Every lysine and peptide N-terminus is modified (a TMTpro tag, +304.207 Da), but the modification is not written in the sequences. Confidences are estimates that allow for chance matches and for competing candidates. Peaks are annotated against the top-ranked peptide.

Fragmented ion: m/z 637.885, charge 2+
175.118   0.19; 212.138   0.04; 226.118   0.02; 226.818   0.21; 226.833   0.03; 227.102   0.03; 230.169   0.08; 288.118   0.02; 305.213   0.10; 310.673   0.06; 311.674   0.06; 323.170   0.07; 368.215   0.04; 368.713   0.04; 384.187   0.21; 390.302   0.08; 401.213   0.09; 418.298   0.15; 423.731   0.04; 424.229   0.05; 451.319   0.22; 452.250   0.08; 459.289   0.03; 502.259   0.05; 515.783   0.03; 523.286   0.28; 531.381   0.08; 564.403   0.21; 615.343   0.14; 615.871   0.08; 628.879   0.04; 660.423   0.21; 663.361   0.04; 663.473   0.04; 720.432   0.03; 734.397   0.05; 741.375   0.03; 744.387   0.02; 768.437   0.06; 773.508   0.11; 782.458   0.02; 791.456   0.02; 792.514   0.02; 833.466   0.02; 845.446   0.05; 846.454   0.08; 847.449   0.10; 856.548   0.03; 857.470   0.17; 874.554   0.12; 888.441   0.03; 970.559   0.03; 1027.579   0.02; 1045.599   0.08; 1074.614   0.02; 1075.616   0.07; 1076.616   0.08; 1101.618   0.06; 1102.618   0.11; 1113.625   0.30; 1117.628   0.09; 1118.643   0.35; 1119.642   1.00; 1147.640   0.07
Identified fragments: {"175.118": "y1", "401.213": "y3", "502.259": "y4", "615.343": "y5", "744.387": "y6", "857.470": "y7", "418.298": "b1", "531.381": "b2", "660.423": "b3", "773.508": "b4", "874.554": "b5", "384.187": "y3-17", "856.548": "b5-18", "390.302": "a1", "628.879": "precursor-18^2", "305.213": "intact tag"}
Interpretation: ILEITPER
Confidence in the match: 99%
Chemical formula: C51[13C]7H100N12[15N]2O17; Calculated mass: 1273.7566 Da; Bonds covered: 6 of 7; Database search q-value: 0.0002; Residues the ladder does not order: P6-E7

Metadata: The enzyme used for digestion was trypsin. The instrument in this experiment was Orbitrap Fusion Lumos.